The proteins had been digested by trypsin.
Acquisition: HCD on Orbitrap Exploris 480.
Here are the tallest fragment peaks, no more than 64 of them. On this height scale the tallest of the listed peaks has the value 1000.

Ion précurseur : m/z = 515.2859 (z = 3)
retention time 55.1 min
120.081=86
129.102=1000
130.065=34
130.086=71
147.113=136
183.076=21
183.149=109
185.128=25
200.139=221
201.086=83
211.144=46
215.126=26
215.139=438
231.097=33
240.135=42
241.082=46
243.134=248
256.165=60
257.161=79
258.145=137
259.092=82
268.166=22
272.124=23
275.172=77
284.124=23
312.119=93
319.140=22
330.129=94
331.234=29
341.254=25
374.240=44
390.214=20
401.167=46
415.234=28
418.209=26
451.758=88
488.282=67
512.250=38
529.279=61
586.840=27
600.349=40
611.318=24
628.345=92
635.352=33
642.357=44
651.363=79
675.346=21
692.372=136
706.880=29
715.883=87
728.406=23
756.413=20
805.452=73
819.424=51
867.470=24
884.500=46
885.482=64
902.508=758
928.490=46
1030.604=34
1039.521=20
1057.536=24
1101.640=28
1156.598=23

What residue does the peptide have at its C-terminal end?
K = lysine.

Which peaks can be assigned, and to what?
- 147.113: y1
- 275.172: y2
- 374.240: y3
- 488.282: y4
- 635.352: y5
- 692.372: y6
- 805.452: y7
- 902.508: y8
- 451.758: y8 2+
- 1030.604: y9
- 1101.640: y10
- 586.840: y11 2+
- 651.363: y12 2+
- 715.883: y13 2+
- 243.134: b2
- 129.102: y1-H2O
- 130.086: y1-NH3
- 257.161: y2-H2O
- 258.145: y2-NH3
- 675.346: y6-NH3
- 885.482: y8-NH3
- 706.880: y13-H2O 2+
- 215.139: a2
- 183.076: int. EA-H2O
- 183.149: int. PL-CO
- 200.139: int. AK
- 201.086: int. EA
- 211.144: int. PL
- 231.097: int. EE-CO
- 241.082: int. EE-H2O
- 259.092: int. EE
- 268.166: int. PLG
- 272.124: int. EAA
- 312.119: int. EEA-H2O
- 319.140: int. GFN
- 330.129: int. EEA
- 401.167: int. EEAA
- 415.234: int. PLGF
- 418.209: int. GFNV
- 529.279: int. PLGFN
- 628.345: int. PLGFNV
- 120.081: Imm-F

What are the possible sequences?
IEEAAKPLGFNVQK
Estimated confidence: almost certain
Alternative assignments: none